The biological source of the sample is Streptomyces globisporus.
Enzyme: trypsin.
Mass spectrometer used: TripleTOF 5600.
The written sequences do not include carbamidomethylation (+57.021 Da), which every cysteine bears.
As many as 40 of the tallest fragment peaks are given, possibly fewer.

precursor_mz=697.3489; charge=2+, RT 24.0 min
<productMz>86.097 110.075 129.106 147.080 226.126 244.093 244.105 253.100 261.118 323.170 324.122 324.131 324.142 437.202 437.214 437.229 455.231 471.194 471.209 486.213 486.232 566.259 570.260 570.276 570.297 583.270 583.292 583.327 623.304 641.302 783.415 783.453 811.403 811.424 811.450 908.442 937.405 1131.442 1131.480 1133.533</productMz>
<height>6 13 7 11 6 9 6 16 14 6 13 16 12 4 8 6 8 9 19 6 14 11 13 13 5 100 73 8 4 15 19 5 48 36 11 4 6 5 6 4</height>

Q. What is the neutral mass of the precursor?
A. Mass (neutral) 1392.683 Da, computed as (m/z − 1.00728) × 2.

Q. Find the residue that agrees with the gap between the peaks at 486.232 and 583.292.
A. The gap comes to 97.060. The residue that fits is proline (P), residue mass 97.053.

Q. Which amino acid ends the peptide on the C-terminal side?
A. Glutamine, symbol Q.

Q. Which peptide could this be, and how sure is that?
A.
1. DHAFVAGLPPQNQ [secure, 99%]

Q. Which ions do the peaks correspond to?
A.
ion	m/z
imm(L/I)	86.10
y2-NH3	244.09
y2	261.12
int. PPQ	323.17
b3	324.13
int. PPQN	437.21
b4	471.19
y4	486.23
y5-NH3	566.26
b5	570.26
y5	583.29
b6-H2O	623.30
b6	641.30
a8	783.42
b8	811.40

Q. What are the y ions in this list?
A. y2, y4 and y5.

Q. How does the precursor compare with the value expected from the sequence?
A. theoretical_mz=697.3466; error=+3.3 ppm.

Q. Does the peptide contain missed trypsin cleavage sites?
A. No site was missed.